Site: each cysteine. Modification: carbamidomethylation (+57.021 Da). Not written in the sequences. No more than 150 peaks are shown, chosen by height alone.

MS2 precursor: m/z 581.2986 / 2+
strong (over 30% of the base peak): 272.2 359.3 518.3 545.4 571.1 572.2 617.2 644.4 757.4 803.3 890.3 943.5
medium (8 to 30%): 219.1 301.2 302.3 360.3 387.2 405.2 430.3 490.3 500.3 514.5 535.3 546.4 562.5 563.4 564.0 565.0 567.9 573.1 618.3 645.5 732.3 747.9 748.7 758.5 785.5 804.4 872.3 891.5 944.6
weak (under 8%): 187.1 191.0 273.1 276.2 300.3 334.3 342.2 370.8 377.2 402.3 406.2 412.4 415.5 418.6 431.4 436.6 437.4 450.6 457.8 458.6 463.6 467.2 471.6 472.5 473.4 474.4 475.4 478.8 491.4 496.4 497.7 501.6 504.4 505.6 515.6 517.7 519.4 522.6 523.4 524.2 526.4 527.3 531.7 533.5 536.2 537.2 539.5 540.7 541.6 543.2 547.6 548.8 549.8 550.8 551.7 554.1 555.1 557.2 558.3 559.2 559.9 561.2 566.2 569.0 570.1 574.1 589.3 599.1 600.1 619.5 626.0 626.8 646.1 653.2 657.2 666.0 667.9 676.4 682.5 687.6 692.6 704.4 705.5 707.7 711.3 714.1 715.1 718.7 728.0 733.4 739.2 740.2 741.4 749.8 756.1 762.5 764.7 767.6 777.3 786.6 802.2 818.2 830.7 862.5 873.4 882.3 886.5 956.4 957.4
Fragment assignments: y2 +PR (272.2), y3 +S (359.3), y4 +A (430.3), y5 +D (545.4), y6 +V (644.4), y7 +L (757.4), y8 +E (886.5), y9 +G (943.5), b2 +AF (219.1), b3 +G (276.2), b4 +E (405.2), b5 +L (518.3), b6 +V (617.2), b7 +D (732.3), b8 +A (803.3), b9 +S (890.3), b4-H2O (387.2), b5-H2O (500.3), b8-H2O (785.5), b9-H2O (872.3), prec-H2O++ (572.2), y3 isotope (360.3), b4 isotope (406.2), y4 isotope (431.4), b5 isotope (519.4), y5 isotope (546.4), b6 isotope (618.3), y6 isotope (645.5), b7 isotope (733.4), y7 isotope (758.5), b8-H2O isotope (786.6), b8 isotope (804.4), b9-H2O isotope (873.4), b9 isotope (891.5), y9 isotope (944.6)
Candidates:
* AFGELVDASPR (prob. 0.99)
Elemental formula: C51H80N14O17
Mass error: +0.1 ppm
Backbone bonds with an ion: 8 of 10
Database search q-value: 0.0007
Protein: Dipeptidyl peptidase 3 (LEL_01688, A0A168KTS5)
Protein positions: 340-350
Neutral mass: 1160.583 Da

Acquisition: Microbial isolates from water of two industrial radionuclide storage pools were cultured and identified by tandem mass spectrometry proteotyping (phylopeptidomics). Each isolate proteome was analysed to determine its taxonomy, with no experimental comparison between conditions. Cell pellets lysed in LDS buffer with bead-beating, short SDS-PAGE migration, in-gel trypsin digestion, nanoLC C18 gradient, LTQ-Orbitrap XL MS/MS. The proteins underwent trypsin digestion. Fragment m/z values are accurate only to about 0.5.